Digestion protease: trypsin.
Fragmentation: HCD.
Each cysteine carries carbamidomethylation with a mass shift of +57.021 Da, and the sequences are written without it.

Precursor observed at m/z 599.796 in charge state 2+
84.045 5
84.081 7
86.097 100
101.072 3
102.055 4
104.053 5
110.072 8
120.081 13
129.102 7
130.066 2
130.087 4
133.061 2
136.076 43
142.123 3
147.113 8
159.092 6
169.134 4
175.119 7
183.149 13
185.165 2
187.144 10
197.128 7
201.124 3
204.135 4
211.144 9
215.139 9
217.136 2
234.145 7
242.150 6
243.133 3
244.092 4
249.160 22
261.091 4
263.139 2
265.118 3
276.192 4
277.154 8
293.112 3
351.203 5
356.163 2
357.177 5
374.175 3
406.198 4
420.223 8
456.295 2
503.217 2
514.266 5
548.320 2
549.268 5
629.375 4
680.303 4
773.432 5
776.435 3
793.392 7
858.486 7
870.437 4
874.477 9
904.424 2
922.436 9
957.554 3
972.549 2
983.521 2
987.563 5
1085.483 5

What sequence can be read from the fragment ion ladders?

From precursor m/z 599.796 and charge 2+, the neutral mass comes to 1197.577 Da.

y ladder, starting at 19.018 for water plus a proton, read from the C-terminus:
y1 147.113: +128.095 = K
y2 234.145: +87.032 = S
y3 420.223: +186.078 = W
y4 549.268: +129.045 = E
y5 680.303: +131.035 = M
y6 793.392: +113.089 = L/I
y7 922.436: +129.044 = E
Gap from the last y ion to MH+: 276.15 = possibly L/I + Y (order not shown)

The b ions, taken from the N-terminus, build up from a proton (1.007):
b2 277.154: +276.147 = possibly L/I + Y (order not shown)
b3 406.198: +129.044 = E

These singly charged ions give only part of the sequence: <gap 276.147>ELMEWSK. Read L as L or I.

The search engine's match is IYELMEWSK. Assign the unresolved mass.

IY weighs 276.147, for the gap of 276.147.
The whole peptide comes to 1197.574 Da, against 1197.577 measured.

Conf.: 99%
Fragment ions:
84.045  E-H2O immonium
84.081  K-NH3 immonium
86.097  L/I immonium
102.055  E immonium
104.053  M immonium
129.102  y1-H2O
130.087  y1-NH3
136.076  Y immonium
147.113  y1
159.092  W immonium
215.139  int. EL-CO
234.145  y2
243.133  int. EL
249.160  a2
261.091  int. ME
265.118  int. YE-CO
277.154  b2
293.112  int. YE
356.163  int. ELM-H2O
374.175  int. ELM
406.198  b3
420.223  y3
503.217  int. ELME
549.268  y4
680.303  y5
793.392  y6
904.424  y7-H2O
922.436  y7
Probably co-isolated: LPLTGSPFPLR [z=2] - y1 175.119, b2 211.144, y5 629.375, y7 773.432, y8 874.477, y9 987.563